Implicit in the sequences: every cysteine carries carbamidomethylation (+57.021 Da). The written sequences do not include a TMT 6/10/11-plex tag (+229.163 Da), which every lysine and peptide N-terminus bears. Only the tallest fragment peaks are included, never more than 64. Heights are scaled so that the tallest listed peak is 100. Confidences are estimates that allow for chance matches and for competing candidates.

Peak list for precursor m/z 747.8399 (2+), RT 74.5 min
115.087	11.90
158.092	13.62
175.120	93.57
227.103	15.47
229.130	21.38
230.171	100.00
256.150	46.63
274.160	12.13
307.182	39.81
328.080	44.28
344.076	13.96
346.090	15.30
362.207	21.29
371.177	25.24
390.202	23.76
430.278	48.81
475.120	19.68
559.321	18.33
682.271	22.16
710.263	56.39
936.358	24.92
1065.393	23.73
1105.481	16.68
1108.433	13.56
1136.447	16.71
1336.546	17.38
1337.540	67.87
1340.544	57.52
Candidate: CCCPEEALAR [0.99]
Modifications: only the fixed ones | Formula: C56[13C]4H100N17[15N]O20S3 | Calculated mass: 1493.6628 Da | Cleavages seen: 6 of 9 | Source protein: Immunoglobulin-like domain-containing receptor 1 (Ildr1, Q8CBR1) | Residues: 209-218 | Species: Mus musculus | Measured neutral mass: 1493.665 Da | Order not fixed by the main ion series: P4-E5, L8-A9
Fragment ions: 175.120 -> y1; 430.278 -> y4; 559.321 -> y5; 1105.481 -> y9; 390.202 -> b1; 710.263 -> b3; 936.358 -> b5; 1065.393 -> b6; 1136.447 -> b7; 158.092 -> y1-NH3; 229.130 -> y2-NH3; 362.207 -> a1; 682.271 -> a3; 227.103 -> internal-PE; 230.171 -> intact tag

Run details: This one is from Mus musculus. Experimental condition: material: pancreatic islets; extract: acyl-RAC palmitoylated protein enrichment. Digestion: trypsin. Instrument: Q Exactive HF.